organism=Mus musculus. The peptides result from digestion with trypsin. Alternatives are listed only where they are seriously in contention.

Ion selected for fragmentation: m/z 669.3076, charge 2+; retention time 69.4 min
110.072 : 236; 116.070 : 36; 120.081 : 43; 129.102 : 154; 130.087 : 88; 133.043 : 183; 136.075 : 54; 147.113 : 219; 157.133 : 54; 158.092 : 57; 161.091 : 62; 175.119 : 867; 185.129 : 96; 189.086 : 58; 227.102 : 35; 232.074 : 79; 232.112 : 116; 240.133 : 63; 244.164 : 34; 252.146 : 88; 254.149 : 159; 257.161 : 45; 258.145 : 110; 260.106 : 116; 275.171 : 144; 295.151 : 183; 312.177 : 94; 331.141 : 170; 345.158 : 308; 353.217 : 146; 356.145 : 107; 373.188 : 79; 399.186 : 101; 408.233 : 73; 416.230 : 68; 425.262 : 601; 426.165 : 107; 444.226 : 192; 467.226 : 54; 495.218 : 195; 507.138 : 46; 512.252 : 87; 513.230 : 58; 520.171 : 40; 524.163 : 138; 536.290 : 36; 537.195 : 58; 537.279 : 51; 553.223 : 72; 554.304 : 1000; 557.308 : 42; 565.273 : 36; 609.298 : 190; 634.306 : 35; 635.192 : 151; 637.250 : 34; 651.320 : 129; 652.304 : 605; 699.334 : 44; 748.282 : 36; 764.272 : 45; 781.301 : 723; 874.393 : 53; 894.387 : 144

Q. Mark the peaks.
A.
ion	m/z
y_1 +K	147.113
y_2 +Q	275.171
y_3 +C(+47.98)	426.165
y_6 +PEE	781.301
y_7 +L	894.387
b_2 +IA	185.129
b_3 +C(+57.02)	345.158
b_4 +V	444.226
b_5 +L	557.308
y_1-H2O	129.102
y_1-NH3	130.087
y_2-H2O	257.161
y_2-NH3	258.145
y_4-H2O	537.195
y_6-NH3	764.272
a_2	157.133
a_4	416.230
internal AC(+57.02)V	331.141
internal PEE	356.145
internal C(+57.02)VL	373.188
internal PEEC(+47.98)	507.138
internal PEEC(+47.98)Q	635.192
imm(C(cam))	133.043

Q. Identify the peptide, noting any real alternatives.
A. IAC(+57.02)VLPEEC(+47.98)QK
Chance of being right: 0.90

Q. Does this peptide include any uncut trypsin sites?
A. No missed sites.

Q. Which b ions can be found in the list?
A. b2, b3, b4 and b5.

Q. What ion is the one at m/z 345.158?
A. The annotation at m/z 345.158 is b_3, which stands for the first 3 residues (IAC), charge 1+.

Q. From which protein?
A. Sodium/glucose cotransporter 1 (Slc5a1, Q8C3K6), residues 343 to 353.